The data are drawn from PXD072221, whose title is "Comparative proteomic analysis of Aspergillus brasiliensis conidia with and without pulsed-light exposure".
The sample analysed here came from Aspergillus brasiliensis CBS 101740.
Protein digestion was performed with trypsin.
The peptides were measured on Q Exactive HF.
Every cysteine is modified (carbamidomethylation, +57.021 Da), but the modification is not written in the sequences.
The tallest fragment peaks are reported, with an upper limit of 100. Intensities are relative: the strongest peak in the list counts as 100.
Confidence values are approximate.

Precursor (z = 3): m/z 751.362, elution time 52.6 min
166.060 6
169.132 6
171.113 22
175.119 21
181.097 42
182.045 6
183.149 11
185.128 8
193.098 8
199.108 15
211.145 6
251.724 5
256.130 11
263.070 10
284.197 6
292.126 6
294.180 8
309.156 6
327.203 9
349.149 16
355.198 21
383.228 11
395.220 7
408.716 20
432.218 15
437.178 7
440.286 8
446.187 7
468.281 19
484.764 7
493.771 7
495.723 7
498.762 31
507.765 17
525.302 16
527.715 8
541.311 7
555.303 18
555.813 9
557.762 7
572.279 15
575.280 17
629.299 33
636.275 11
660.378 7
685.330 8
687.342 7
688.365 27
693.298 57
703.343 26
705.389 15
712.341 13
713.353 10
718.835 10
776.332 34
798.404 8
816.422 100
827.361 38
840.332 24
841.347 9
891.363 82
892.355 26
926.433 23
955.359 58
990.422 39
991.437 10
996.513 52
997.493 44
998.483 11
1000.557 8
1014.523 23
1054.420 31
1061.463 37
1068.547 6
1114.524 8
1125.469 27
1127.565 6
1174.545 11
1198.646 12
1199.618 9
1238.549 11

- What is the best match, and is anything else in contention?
  IPSAVGYQPTLAVDM[Oxidation]GGM[Oxidation]QER (prob. 98%)

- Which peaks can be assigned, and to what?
  171.113,internal AV
175.119,y1+
181.097,internal PT-H2O
183.149,a2+
185.128,internal LA
199.108,internal PT
211.145,b2+
256.130,internal PSA
263.070,internal DM[Oxidation]
284.197,internal LAV
292.126,internal YQ
349.149,internal GYQ
355.198,internal PSAV
383.228,internal PTLA
432.218,y3+
440.286,a5+
468.281,b5+
525.302,b6+
527.715,y9++
572.279,y5-CH4SO+
575.280,internal PSAVGY
629.299,y6-CH4SO+
636.275,y5+
688.365,b7+
693.298,y6+
718.835,y13++
776.332,y7-CH4SO+
798.404,b8-H2O+
816.422,b8+
840.332,y7+
891.363,y8-CH4SO+
955.359,y8+
996.513,b10-H2O+
997.493,b10-NH3+
1014.523,b10+
1054.420,y9+
1061.463,y10-CH4SO+
1125.469,y10+
1174.545,y11-CH4SO+
1198.646,b12+
1238.549,y11+

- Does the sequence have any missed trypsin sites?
  None present.

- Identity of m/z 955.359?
  The peak at m/z 955.359 belongs to y8+, i.e. the last 8 residues (DMGGMQER), charge 1+.

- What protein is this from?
  ATP synthase subunit beta (ASPBRDRAFT_228390, A0A1L9UZR1), residues 312 to 332.

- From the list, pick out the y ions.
  y1, y3, y5, y6, y7, y8, y9, y10, y11 and y13.